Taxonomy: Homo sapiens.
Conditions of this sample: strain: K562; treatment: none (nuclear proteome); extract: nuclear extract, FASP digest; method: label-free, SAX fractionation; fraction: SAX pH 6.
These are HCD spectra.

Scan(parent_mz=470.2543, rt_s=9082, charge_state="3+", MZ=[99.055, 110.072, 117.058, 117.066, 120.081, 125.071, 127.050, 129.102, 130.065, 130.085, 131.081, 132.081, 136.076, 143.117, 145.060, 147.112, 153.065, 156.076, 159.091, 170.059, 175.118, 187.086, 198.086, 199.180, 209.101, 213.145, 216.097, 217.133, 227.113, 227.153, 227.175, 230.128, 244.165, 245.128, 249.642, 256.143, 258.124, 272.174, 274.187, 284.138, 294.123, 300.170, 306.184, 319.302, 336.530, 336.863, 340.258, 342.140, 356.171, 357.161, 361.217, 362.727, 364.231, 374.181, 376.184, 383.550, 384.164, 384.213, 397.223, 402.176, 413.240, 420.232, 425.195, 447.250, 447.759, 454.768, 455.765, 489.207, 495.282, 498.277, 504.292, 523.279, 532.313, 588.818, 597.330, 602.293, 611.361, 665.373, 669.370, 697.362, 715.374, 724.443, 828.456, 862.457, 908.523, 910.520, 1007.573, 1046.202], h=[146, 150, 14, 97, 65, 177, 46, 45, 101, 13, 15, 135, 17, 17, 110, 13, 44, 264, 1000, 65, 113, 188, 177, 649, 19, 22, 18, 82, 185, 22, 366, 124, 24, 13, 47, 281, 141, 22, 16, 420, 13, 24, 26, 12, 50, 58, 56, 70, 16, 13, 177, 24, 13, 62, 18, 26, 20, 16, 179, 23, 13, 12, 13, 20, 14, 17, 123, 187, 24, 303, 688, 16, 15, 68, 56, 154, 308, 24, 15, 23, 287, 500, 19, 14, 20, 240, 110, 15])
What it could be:
1. GSAWPWLLHSVR: firm
Chemical formula: C67H97N19O15 | Calculated monoisotopic mass: 1407.7412 Da | Explained intensity: 70% | Cleavages seen: 10 of 11 | From protein: General transcription factor 3C polypeptide 1 (GTF3C1, Q12789) | Position in protein: 1807-1818 | Species: Homo sapiens | Neutral mass: 1407.741 Da | Order not shown by the fragments: G1-S2
Peak labels: 110.07 immonium H, 117.07 a2, 127.05 b2-H2O, 145.06 b2, 159.09 immonium W, 175.12 y1, 198.09 b3-H2O, 199.18 int LL-CO, 216.10 b3, 227.18 int LL, 230.13 int AW-CO, 249.64 y4++, 256.14 int WP-CO, 258.12 int AW, 272.17 int WL-CO, 274.19 y2, 284.14 int WP, 300.17 int WL, 306.18 y5++, 361.22 y3, 362.73 y6++, 364.23 int LLH, 374.18 a4, 384.16 b4-H2O, 397.22 int PWL, 402.18 b4, 447.25 y7-NH3++, 455.77 y7++, 495.28 y8-H2O++, 498.28 y4, 504.29 y8++, 588.82 y9-NH3++, 597.33 y9++, 611.36 y5, 724.44 y6, 910.52 y7, 1007.57 y8